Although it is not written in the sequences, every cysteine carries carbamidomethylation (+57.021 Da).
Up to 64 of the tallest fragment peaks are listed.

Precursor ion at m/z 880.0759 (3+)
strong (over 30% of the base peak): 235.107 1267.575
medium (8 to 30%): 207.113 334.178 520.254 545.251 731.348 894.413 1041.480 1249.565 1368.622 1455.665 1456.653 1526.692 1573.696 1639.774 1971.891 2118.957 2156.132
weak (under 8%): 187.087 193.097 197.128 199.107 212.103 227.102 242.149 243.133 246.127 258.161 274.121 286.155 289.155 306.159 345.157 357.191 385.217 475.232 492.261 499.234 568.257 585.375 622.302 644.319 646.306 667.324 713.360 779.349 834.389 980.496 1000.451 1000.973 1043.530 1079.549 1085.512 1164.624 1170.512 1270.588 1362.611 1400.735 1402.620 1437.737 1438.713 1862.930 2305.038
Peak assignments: 199.107 is internal TP | 207.113 is a2 | 227.102 is internal PE | 235.107 is b2 | 258.161 is internal VW-CO | 286.155 is internal VW | 334.178 is b3 | 357.191 is internal AVW | 385.217 is y3 | 492.261 is a4 | 520.254 is b4 | 545.251 is y4 | 644.319 is y5 | 667.324 is b5 | 731.348 is y6 | 894.413 is y7 | 1041.480 is y8 | 1170.512 is y9 | 1249.565 is y10-H2O | 1267.575 is y10 | 1270.588 is b12 | 1368.622 is y11 | 1455.665 is y12 | 1526.692 is y13 | 1639.774 is y14 | 1971.891 is y18 | 2118.957 is y19 | 2305.038 is y20
Matches:
* YAVWFGGSMLASTPEFYSVCHTK 99%
Mods: only the fixed ones
Monoisotopic mass: 2637.2032 Da
Precursor error: +1.0 ppm
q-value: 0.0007
Protein match: Actin-related protein 3 (NEMVEDRAFT_v1g165941, A7S3B3)
Protein positions: 375-397
Order not fixed by the main ion series: Y1-A2, G6-M9, H21-K23

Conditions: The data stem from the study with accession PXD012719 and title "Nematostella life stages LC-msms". The sample comes from Nematostella vectensis. Protein cleavage by trypsin. Spectrometer: Q Exactive. The peak lists were processed by MaxQuant, which moves fragments of known charge to their 1+ m/z.